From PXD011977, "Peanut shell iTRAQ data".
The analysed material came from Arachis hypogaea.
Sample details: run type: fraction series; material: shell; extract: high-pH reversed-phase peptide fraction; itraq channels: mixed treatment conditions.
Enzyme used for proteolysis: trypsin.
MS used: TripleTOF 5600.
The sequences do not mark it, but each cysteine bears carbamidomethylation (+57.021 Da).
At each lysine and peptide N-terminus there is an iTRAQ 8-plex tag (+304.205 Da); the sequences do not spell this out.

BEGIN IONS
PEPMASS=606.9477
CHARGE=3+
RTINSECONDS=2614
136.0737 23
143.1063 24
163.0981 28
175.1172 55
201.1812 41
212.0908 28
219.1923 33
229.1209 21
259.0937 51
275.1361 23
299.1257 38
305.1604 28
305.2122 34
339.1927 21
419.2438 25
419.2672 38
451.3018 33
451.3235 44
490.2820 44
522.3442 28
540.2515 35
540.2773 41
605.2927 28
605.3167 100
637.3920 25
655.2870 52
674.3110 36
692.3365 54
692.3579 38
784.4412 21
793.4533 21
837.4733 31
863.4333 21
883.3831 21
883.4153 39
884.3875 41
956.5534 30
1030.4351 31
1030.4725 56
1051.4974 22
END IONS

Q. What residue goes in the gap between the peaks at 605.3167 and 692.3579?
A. It works out to 87.0412, which fits serine (S) (residue mass 87.0320).

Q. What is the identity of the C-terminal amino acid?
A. Arginine (R).

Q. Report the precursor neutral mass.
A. 1817.821 Da, the result of (m/z minus 1.00728) times 3.

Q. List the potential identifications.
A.
* GGADSPFDLDSMFR 99%

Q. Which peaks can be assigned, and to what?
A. 175.12 [y1+] | 305.16 [y2-NH3+] | 305.21 [cleaved tag] | 540.25 [y4+] | 605.32 [b4+] | 655.29 [y5+] | 692.36 [b5+] | 883.38 [y7+] | 1030.47 [y8+] | 1051.50 [b8+]

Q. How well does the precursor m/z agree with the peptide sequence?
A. That is an error of -19.1 ppm, since the calculated m/z is 606.9593.

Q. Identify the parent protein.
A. J domain-containing protein (Ahy_A03g012202, A0A445DSV9), residues 94 to 107; number of other genes with the same peptide: 1.

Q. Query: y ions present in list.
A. y1, y4, y5, y7 and y8.

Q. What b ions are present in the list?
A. b4, b5 and b8.